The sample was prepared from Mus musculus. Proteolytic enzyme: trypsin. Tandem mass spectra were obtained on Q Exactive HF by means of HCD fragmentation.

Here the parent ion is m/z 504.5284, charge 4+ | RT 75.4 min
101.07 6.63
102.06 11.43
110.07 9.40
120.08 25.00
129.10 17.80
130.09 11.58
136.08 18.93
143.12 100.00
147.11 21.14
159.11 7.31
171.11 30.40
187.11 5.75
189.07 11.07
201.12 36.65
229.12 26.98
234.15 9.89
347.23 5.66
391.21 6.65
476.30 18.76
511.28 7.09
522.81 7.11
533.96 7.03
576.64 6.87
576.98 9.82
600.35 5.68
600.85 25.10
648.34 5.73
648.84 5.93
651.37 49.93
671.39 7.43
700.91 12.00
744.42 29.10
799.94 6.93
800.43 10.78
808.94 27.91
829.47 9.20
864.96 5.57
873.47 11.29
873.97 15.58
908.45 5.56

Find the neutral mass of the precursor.
2014.084 Da, i.e. (m/z − 1.00728) × 4.

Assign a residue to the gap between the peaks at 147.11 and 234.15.
Gap 87.04: serine (S), residue mass 87.03.

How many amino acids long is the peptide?
18 residues.

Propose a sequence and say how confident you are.
GIVEESVTGVHRLYQLSK - 99%

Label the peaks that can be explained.
y1 (147.11) | y2 (234.15) | y3 (347.23) | y8^2 (522.81) | y10^2 (600.85) | y11^2 (651.37) | y12^2 (700.91) | y13^2 (744.42) | y14^2 (808.94) | y15^2 (873.47) | b2 (171.11) | y1-H2O (129.10) | y1-NH3 (130.09) | y14-H2O^2 (799.94) | y14-NH3^2 (800.43) | y15-NH3^2 (864.96) | a2 (143.12) | int. SV-CO (159.11) | int. SV (187.11) | int. VT (201.12) | int. VE (229.12) | imm(Q) (101.07) | imm(E) (102.06) | imm(H) (110.07) | imm(Y) (136.08) | y15^2+i (873.97)